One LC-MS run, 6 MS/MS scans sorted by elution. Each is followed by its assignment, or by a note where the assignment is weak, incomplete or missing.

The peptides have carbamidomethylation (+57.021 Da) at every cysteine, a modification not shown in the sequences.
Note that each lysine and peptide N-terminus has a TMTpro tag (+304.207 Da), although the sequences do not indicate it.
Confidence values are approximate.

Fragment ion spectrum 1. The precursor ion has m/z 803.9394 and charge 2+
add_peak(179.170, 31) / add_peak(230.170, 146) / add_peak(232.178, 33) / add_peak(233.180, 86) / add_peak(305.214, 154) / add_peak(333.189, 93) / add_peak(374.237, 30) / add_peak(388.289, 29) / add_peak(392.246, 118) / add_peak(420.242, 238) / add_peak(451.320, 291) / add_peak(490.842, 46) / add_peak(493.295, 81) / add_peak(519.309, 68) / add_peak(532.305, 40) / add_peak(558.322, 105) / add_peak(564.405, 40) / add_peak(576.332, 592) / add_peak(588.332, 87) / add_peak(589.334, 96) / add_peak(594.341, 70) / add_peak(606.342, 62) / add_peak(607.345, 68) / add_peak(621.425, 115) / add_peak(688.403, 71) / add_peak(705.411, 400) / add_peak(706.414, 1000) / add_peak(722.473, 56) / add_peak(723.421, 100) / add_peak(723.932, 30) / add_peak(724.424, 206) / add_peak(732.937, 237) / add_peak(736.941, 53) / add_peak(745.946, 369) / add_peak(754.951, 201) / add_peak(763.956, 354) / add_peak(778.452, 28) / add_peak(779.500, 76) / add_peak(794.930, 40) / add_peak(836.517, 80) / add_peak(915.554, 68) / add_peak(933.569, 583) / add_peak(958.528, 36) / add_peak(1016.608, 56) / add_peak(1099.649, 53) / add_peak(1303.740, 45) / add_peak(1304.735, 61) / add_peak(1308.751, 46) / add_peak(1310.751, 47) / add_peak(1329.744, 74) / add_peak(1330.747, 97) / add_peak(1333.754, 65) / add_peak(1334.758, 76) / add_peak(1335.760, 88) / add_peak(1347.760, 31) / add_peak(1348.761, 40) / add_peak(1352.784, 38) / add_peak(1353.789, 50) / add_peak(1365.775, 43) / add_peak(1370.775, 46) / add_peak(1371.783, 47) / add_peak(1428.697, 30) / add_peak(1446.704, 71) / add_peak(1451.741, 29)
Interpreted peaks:
- y1, 451.320
- y2, 564.405
- y3, 621.425
- y4, 722.473
- y5, 779.500
- y6, 836.517
- y7, 933.569
- b1, 392.246
- b2, 493.295
- y7-H2O, 915.554
- y8-H3PO4, 1016.608
- b3-H3PO4, 576.332
- parent-H3PO4^2+, 754.951
- parent-H2O^2+, 794.930
- cleaved tag, 305.214
Top hit: STT[+79.9663]PGGTGIK, probability 99%

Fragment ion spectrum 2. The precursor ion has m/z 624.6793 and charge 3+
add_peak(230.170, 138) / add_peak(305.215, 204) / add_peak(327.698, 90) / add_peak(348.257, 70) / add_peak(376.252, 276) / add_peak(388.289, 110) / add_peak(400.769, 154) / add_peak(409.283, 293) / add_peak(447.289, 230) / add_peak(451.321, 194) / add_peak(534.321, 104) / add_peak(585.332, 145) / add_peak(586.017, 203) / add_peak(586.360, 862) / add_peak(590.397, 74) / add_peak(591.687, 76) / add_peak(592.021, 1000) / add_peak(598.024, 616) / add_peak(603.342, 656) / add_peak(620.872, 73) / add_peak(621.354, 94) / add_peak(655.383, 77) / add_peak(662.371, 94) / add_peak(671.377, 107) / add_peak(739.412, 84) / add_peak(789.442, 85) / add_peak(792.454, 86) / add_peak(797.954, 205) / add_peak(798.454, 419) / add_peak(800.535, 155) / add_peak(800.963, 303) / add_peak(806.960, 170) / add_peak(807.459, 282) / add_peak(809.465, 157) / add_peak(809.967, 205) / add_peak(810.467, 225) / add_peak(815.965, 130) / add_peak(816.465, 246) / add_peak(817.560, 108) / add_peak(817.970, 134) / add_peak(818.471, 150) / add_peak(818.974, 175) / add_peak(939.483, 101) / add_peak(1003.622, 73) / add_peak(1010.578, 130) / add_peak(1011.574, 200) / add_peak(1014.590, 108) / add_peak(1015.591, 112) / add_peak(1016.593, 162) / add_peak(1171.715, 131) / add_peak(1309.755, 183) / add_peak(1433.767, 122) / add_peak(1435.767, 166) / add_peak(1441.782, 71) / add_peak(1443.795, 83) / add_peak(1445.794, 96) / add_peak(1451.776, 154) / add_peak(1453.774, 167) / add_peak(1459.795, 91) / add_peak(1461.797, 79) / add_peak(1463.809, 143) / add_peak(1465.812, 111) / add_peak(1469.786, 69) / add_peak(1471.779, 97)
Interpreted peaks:
- y1, 451.321
- y4, 817.560
- y4^2+, 409.283
- y6, 1003.622
- y8, 1171.715
- y8^2+, 586.360
- b1, 376.252
- b2, 447.289
- b3, 534.321
- y2-NH3, 590.397
- y4-NH3, 800.535
- y4-NH3^2+, 400.769
- y9-H3PO4^2+, 620.872
- b4-H3PO4, 603.342
- b11-H3PO4^2+, 662.371
- a1, 348.257
- parent-H3PO4^3+, 592.021
- cleaved tag, 305.215
Top hit: AASS[+79.9663]PAGEPLRK, probability 99%

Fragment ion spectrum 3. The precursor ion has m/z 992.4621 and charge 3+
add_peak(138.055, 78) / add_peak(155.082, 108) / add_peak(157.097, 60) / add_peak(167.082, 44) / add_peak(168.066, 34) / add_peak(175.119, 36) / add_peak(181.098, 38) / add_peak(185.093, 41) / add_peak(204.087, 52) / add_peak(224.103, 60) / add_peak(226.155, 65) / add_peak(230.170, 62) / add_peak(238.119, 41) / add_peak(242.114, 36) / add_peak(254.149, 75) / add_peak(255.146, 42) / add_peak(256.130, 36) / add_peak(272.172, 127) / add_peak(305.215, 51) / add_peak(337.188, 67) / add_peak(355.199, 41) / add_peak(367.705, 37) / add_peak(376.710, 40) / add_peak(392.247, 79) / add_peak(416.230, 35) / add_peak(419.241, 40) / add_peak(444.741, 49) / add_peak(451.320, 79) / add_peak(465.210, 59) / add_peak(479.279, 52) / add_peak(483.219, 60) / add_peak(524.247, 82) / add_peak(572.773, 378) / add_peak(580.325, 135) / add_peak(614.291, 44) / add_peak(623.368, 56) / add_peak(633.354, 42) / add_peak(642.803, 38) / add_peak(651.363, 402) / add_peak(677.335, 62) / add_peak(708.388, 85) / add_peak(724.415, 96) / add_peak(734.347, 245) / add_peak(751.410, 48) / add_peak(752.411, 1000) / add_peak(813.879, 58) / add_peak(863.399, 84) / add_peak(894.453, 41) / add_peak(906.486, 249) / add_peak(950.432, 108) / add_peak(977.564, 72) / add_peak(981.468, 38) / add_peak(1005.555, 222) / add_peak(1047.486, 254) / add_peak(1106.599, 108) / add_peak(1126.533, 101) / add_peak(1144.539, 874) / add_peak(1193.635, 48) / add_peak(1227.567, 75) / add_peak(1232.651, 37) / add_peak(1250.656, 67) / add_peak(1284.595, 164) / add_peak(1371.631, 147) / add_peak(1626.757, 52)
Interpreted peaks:
- y1, 175.119
- y2, 272.172
- y3, 419.241
- y7, 677.335
- y9, 863.399
- y10, 950.432
- y11, 1047.486
- y11^2+, 524.247
- y12, 1144.539
- y12^2+, 572.773
- b1, 392.247
- b2, 479.279
- b3, 580.325
- b4, 651.363
- b5, 752.411
- b7, 906.486
- b8, 1005.555
- b9, 1106.599
- b10, 1193.635
- b11, 1250.656
- y2-NH3, 255.146
- y12-H2O, 1126.533
- y13-H3PO4, 1227.567
- y13-H3PO4^2+, 614.291
- y14-H3PO4, 1284.595
- y14-H3PO4^2+, 642.803
- y15-H3PO4, 1371.631
- y18-H3PO4, 1626.757
- y18-H3PO4^2+, 813.879
- b4-H2O, 633.354
- b11-H2O, 1232.651
- a4, 623.368
- a5, 724.415
- a8, 977.564
- int(PG), 155.082
- int(GV), 157.097
- int(PS-H2O), 167.082
- int(PS), 185.093
- int(SGP-H2O), 224.103
- int(TPG-H2O), 238.119
- int(SGP), 242.114
- int(PGV), 254.149
- int(TPG), 256.130
- int(TPGV), 355.199
- cleaved tag, 305.215
Top hit: SSTATPGVTSGPSASGT[+79.9663]PPSEGGGGSFPR picked at isotope +1, probability 99%

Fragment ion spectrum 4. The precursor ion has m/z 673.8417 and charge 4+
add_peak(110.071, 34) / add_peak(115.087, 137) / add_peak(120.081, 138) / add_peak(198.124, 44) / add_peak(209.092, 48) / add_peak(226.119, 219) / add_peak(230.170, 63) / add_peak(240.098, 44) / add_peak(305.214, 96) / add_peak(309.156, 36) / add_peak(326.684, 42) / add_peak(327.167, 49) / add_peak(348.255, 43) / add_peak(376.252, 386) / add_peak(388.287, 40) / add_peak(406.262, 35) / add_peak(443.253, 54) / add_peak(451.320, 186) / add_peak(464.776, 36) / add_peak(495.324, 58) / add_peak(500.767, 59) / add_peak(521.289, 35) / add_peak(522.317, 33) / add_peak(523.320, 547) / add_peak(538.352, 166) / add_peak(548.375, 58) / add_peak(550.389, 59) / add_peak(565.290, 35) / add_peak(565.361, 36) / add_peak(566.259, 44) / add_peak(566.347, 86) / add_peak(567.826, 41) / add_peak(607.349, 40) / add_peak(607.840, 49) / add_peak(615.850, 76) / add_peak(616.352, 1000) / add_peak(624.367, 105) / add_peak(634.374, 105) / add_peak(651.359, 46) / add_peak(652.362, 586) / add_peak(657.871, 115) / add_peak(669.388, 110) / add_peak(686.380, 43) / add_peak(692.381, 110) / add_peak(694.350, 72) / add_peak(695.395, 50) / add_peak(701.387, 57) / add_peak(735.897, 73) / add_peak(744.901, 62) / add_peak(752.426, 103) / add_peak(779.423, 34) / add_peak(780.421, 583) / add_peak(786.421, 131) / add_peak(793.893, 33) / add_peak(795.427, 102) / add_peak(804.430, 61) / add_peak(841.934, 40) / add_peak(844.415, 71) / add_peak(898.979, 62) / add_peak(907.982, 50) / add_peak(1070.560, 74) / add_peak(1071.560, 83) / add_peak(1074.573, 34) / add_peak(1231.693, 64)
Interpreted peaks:
- y1, 451.320
- y2, 538.352
- y7^2+, 567.826
- y8, 1231.693
- y8^2+, 616.352
- y11^2+, 793.893
- y12^2+, 844.415
- b1, 376.252
- b2, 523.320
- b3, 652.362
- b4, 780.421
- y8-H2O^2+, 607.349
- y8-NH3^2+, 607.840
- y9-H3PO4^2+, 657.871
- y10-H3PO4^2+, 701.387
- y11-H3PO4^2+, 744.901
- y12-H3PO4^2+, 795.427
- y14-H3PO4^2+, 907.982
- a1, 348.255
- a2, 495.324
- a3, 624.367
- a4, 752.426
- int(QP-CO), 198.124
- int(QP), 226.119
- int(PQT-H2O), 309.156
- int(PQT), 327.167
- int(PPRDLD), 694.350
- F immonium, 120.081
- cleaved tag, 305.214
Top hit: AFEQPQTSST[+79.9663]PPRDLDSK, probability 95%

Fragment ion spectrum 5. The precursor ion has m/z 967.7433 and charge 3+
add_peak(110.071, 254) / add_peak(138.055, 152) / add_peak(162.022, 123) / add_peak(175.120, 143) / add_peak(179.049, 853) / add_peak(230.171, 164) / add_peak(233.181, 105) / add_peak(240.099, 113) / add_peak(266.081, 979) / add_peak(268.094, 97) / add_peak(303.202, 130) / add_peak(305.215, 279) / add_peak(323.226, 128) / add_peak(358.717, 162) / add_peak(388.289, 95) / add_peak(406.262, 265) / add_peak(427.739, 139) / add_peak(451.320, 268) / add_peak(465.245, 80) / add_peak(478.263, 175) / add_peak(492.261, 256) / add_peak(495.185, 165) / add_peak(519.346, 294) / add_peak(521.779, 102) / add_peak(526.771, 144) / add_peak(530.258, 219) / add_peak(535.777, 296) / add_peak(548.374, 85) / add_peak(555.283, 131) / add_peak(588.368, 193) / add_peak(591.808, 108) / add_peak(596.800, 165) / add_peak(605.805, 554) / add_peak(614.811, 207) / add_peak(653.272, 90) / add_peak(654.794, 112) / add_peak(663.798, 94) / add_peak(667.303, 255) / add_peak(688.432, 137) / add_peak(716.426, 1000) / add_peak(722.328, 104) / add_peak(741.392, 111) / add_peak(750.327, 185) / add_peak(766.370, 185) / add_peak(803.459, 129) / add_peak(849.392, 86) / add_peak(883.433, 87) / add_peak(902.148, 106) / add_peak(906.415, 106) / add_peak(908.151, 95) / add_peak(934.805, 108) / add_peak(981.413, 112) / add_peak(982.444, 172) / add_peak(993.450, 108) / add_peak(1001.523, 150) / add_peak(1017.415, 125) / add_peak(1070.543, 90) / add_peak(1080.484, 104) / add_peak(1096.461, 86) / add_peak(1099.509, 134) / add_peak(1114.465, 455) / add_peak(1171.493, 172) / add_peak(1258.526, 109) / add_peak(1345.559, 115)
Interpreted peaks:
- y1, 179.049
- y2, 266.081
- y9, 1017.415
- y10, 1114.465
- y11, 1171.493
- y12, 1258.526
- y13, 1345.559
- b1, 406.262
- b2, 519.346
- y10-H2O, 1096.461
- b3-H3PO4, 588.368
- b4-H3PO4, 716.426
- b5-H3PO4, 803.459
- b5-H2O, 883.433
- b7-H3PO4, 1099.509
- int(PGHTME), 653.272
- H immonium, 110.071
- cleaved tag, 305.215
Top hit: TLS[+79.9663]QSS[+79.9663]ESGTLSSGPPGHTMEVSC picked at isotope +1, probability 60%; alternatively TLS[+79.9663]QS[+79.9663]SESGTLSSGPPGHTMEVSC picked at isotope +1, probability 15%; alternatively TLS[+79.9663]QSSES[+79.9663]GTLSSGPPGHTMEVSC picked at isotope +1, probability 10%; alternatively TLS[+79.9663]QSSESGT[+79.9663]LSSGPPGHTMEVSC picked at isotope +1, probability 10%
The doubt is over which residue is modified.

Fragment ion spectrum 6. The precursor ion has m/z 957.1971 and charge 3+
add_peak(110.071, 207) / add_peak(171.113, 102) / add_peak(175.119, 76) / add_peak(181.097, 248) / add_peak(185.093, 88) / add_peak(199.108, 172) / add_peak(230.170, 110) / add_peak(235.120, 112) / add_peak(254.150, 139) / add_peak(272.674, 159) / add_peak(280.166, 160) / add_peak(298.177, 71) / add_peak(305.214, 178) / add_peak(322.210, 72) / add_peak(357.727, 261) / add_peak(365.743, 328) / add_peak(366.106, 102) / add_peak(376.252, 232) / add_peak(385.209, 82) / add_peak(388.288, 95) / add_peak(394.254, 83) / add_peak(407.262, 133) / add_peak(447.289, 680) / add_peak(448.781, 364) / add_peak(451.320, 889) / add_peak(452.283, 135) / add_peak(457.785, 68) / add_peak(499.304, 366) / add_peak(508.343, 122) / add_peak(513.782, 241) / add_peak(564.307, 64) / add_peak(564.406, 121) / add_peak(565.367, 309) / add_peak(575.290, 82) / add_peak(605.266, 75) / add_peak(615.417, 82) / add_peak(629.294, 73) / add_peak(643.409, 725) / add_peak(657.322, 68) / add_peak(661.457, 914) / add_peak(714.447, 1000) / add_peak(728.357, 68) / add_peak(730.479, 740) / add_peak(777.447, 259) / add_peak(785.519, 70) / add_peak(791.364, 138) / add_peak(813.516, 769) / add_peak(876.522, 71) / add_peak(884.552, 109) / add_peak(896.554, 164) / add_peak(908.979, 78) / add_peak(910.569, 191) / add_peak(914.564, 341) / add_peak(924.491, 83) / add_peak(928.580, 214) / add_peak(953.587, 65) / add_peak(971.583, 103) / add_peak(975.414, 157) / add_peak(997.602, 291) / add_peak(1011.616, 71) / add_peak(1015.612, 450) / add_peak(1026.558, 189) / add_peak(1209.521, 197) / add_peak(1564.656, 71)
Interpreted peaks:
- y1, 451.320
- y2, 564.406
- y3, 661.457
- y6, 1026.558
- y6^2+, 513.782
- y7^2+, 564.307
- b1, 376.252
- b2, 447.289
- b4, 643.409
- b5, 714.447
- b6, 813.516
- b7, 914.564
- b8, 1015.612
- y4-H3PO4, 730.479
- y4-H3PO4^2+, 365.743
- y6-H3PO4, 928.580
- b7-H2O, 896.554
- b8-H2O, 997.602
- a4, 615.417
- a6, 785.519
- int(VA), 171.113
- int(TP-H2O), 181.097
- int(TP), 199.108
- int(PTV-H2O), 280.166
- int(PTV), 298.177
- int(PTS[+79.9663]), 366.106
- int(PTVS), 385.209
- cleaved tag, 305.214
Top hit: AAPVAVTTPTVSSGQATPTS[+79.9663]PIK, probability 90%

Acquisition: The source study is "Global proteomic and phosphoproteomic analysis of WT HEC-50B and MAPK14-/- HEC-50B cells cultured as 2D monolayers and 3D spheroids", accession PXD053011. The material is from Homo sapiens. Conditions of this sample: strain: HEC-50B; material: cells; time: 12 days culture; extract: phosphopeptides (Fe-NTA enrichment); mixed conditions: wild type and MAPK14 knockout, 2D monolayer and 3D spheroid; fraction: 3. The peptides come from proteins digested with trypsin. The measurements used Orbitrap Exploris 480 as the mass spectrometer and HCD for fragmentation.